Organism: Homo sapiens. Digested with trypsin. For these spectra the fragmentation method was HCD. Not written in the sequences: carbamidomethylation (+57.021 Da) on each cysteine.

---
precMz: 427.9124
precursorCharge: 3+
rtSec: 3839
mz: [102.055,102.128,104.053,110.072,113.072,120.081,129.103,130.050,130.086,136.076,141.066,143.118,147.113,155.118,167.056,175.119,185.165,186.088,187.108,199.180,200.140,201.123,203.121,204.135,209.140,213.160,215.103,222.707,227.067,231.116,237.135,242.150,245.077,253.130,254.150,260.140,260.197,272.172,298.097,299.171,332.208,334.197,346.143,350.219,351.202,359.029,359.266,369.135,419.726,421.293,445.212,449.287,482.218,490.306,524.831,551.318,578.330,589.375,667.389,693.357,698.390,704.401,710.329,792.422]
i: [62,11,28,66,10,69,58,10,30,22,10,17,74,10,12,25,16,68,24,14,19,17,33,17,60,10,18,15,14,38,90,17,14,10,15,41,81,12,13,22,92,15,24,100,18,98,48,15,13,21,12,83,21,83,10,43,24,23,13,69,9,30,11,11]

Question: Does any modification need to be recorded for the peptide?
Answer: Modifications to report: none.

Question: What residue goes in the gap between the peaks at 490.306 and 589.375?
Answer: The observed gap, 99.069, agrees with the residue mass of valine (V), 99.068.

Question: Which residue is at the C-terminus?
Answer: Residue: lysine (K).

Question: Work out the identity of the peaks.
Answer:
ion	m/z
immonium E	102.055
immonium M	104.053
immonium H	110.072
y1-H2O	129.103
y1-NH3	130.086
y1	147.113
int. VL-CO	185.165
int. DV-CO	187.108
int. VM-CO	203.121
a2	209.140
int. VL	213.160
int. DV	215.103
int. ED-H2O	227.067
int. VM	231.116
b2	237.135
int. ED	245.077
y2	260.197
b3-H2O	332.208
int. DVM	346.143
b3	350.219
y3	359.266
a4	421.293
int. DVMV	445.212
b4	449.287
y4	490.306
b5	578.330
y5	589.375
b6	693.357
y6	704.401
b7	792.422

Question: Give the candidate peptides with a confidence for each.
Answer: HVLVEDVMVLK
Confidence: almost certain, 99%